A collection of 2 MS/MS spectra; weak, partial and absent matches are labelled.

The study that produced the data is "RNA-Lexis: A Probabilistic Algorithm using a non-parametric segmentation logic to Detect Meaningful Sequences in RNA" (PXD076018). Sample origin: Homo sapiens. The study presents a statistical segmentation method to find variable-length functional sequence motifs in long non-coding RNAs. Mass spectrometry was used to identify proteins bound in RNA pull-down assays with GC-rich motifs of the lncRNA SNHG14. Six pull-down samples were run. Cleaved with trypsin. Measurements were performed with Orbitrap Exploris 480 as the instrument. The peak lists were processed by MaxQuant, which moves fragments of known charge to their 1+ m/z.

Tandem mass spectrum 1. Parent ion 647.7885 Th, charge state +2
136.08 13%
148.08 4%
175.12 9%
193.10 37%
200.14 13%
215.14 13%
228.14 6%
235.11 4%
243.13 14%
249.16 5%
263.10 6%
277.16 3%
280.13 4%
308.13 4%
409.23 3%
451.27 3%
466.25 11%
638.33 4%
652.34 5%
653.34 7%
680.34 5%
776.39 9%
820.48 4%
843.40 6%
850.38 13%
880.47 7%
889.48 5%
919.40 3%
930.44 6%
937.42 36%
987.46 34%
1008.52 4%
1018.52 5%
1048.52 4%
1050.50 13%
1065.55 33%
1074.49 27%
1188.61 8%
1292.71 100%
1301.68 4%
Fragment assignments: y1 +R = 175.12, y3 +YL = 451.27, y5 +ND = 680.34, y6 +Y = 843.40, y7 +S = 930.44, y8 +G = 987.46, y9 +S = 1074.49, b2 +[+57.0215]-YS = 308.13, a1 = 193.10, a2 = 280.13, Imm-Y = 136.08
Call: [+57.0215]-YSGSYNDYLR
Estimated confidence: 85%
Lower-ranked matches: something else (15%)
Chemical formula: C57H79N15O20
Theoretical neutral mass: 1293.5626 Da
Species: Homo sapiens

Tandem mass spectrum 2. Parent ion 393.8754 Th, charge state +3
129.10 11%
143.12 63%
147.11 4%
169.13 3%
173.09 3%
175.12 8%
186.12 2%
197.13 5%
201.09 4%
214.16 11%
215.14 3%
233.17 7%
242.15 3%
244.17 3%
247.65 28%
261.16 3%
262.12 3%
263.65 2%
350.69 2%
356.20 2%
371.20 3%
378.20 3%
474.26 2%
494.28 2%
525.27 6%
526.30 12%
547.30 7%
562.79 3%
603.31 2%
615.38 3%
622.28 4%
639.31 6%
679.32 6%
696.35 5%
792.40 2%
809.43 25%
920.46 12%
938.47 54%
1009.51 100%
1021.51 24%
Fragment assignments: y1 +R = 175.12, y3 +YR = 494.28, y3++ = 247.65, y5 +SD = 696.35, y6 +L = 809.43, y7 +E = 938.47, y8 +A = 1009.51, b2 +[+57.0215]-LA = 242.15, b3 +E = 371.20, y5-NH3 = 679.32, y6-NH3 = 792.40, y7-H2O = 920.46, a1 = 143.12, a2 = 214.16, internal AE-CO = 173.09, internal AE = 201.09
Call: [+57.0215]-LAELSDYRR
Estimated confidence: 75%
Lower-ranked matches: something else (25%)